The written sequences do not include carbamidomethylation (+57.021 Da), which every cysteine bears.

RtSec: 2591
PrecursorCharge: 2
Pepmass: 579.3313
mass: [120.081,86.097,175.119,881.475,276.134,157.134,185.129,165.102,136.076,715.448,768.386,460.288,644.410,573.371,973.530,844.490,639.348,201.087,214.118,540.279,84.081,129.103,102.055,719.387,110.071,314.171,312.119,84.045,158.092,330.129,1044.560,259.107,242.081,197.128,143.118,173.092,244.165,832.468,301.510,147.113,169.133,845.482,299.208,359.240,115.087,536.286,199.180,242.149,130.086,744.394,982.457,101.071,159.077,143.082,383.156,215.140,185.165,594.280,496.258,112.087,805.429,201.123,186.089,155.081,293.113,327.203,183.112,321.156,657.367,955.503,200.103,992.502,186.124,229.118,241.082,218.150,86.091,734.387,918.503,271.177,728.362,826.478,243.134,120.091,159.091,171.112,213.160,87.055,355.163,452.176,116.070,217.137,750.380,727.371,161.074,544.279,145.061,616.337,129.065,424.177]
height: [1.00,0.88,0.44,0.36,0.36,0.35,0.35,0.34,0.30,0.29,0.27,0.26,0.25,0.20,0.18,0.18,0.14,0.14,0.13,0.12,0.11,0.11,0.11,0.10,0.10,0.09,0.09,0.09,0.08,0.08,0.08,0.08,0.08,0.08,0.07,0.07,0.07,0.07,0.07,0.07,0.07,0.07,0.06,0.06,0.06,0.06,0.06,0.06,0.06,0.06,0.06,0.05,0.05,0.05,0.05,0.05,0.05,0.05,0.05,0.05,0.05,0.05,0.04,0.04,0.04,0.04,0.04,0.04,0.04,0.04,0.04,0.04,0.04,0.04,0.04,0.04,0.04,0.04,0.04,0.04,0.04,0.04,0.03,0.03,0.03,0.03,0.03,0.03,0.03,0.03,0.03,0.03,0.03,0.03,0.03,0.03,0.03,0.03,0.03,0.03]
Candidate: LAEEAALTALR (99%)
Modifications: none
Precursor mass error: +2.5 ppm
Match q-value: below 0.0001
Observed mass: 1156.648 Da
Stretches of unproven order: A9-L10
Peak assignments: y1+ 175.119, y3+ 359.240, y4+ 460.288, y5+ 573.371, y6+ 644.410, y7+ 715.448, y8+ 844.490, y9+ 973.530, y10+ 1044.560, b2+ 185.129, b3+ 314.171, y1-NH3+ 158.092, y2-NH3+ 271.177, y8-H2O+ 826.478, a2+ 157.134, int AEE-H2O 312.119, int AEE 330.129, Imm-E-H2O 84.045, Imm-L/I 86.097, Imm-E 102.055, Imm-R-NH3 112.087

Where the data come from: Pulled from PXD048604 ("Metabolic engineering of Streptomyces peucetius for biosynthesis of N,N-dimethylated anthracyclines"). The sample analysed here came from Streptomyces peucetius subsp. caesius. Proteolysis: trypsin. How were the spectra acquired? On Q Exactive HF, using HCD.